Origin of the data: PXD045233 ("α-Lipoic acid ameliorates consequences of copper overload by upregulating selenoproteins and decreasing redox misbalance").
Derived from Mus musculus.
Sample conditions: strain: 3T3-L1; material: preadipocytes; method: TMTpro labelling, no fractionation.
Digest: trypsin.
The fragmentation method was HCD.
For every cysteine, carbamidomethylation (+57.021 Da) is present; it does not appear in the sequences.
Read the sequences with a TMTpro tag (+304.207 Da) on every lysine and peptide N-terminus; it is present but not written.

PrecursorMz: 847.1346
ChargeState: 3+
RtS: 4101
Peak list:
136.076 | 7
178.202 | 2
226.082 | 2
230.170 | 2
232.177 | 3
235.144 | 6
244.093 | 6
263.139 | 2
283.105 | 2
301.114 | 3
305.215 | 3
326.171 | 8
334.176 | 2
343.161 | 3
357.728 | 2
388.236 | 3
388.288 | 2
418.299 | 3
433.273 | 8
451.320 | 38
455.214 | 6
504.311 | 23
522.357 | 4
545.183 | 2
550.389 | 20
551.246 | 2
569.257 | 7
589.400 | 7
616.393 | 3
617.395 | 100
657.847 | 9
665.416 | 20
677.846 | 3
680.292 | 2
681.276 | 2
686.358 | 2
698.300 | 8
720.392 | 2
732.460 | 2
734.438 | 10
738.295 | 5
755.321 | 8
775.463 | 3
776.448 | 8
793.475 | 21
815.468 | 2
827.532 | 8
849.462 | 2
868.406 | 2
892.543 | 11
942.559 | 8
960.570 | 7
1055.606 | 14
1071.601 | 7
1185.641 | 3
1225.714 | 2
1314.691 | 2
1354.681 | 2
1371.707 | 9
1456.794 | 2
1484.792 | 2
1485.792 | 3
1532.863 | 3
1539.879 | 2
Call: QAIPLDQ[Deamidated]NEGIYVQDVK
Chance of being right: 75%
Alternatives: QAIPLDQN[Deamidated]EGIYVQDVK, 25%
The doubt is over which residue is modified.
Protein: Major vault protein (Mvp, Q9EQK5)
Position in protein: 378-394
Taxon: Mus musculus
Annotated peaks under the best match: 136.076 -> imm(Y); 235.144 -> internal YV-CO; 244.093 -> internal Q[Deamidated]N; 263.139 -> internal YV; 283.105 -> internal NEG-H2O; 301.114 -> internal NEG; 305.215 -> cleaved tag; 326.171 -> internal PLD; 334.176 -> internal GIY; 343.161 -> internal VQD; 388.236 -> y(4)-H2O(2+); 433.273 -> b(1); 451.320 -> y(1); 455.214 -> internal PLDQ[Deamidated]; 504.311 -> b(2); 550.389 -> y(2); 569.257 -> internal PLDQ[Deamidated]N; 589.400 -> a(3); 617.395 -> b(3); 665.416 -> y(3); 698.300 -> internal PLDQ[Deamidated]NE; 775.463 -> y(4)-H2O; 776.448 -> y(4)-NH3; 793.475 -> y(4); 827.532 -> b(5); 892.543 -> y(5); 942.559 -> b(6); 1055.606 -> y(6); 1071.601 -> b(7); 1185.641 -> b(8); 1225.714 -> y(8); 1314.691 -> b(9); 1354.681 -> b(10)-NH3; 1371.707 -> b(10); 1456.794 -> a(11); 1484.792 -> b(11); 1485.792 -> b(11) 13C